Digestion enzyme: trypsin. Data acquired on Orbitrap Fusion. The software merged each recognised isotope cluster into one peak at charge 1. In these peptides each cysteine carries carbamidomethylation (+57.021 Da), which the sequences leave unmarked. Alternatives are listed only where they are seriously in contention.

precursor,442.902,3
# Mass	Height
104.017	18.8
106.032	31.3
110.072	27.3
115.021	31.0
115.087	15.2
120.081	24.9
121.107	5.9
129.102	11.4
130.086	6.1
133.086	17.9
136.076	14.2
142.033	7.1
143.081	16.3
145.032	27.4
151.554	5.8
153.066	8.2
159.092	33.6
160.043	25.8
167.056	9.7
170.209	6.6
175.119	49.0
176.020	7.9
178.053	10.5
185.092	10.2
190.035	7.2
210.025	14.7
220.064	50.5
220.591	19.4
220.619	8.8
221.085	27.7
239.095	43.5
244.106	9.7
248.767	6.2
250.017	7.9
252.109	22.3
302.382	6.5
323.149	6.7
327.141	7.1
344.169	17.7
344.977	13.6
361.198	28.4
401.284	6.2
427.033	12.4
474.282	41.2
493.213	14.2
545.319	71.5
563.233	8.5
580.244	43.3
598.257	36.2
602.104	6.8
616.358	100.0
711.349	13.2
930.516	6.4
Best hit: HNASTSLAALWR (confidence 0.99)
Chemical formula: C58H91N19O17 | Matched intensity: 50% | Bond coverage: 8 of 11 | Precursor neutral mass: 1325.684 Da
Fragment matches: 175.119 = y1 | 361.198 = y2 | 474.282 = y3 | 545.319 = y4 | 616.358 = y5 | 252.109 = b2 | 323.149 = b3 | 598.257 = b6 | 711.349 = b7 | 344.169 = y2-NH3 | 493.213 = b5-H2O | 580.244 = b6-H2O | 115.087 = int. AA-CO | 143.081 = int. AA | 110.072 = Imm-H | 159.092 = Imm-W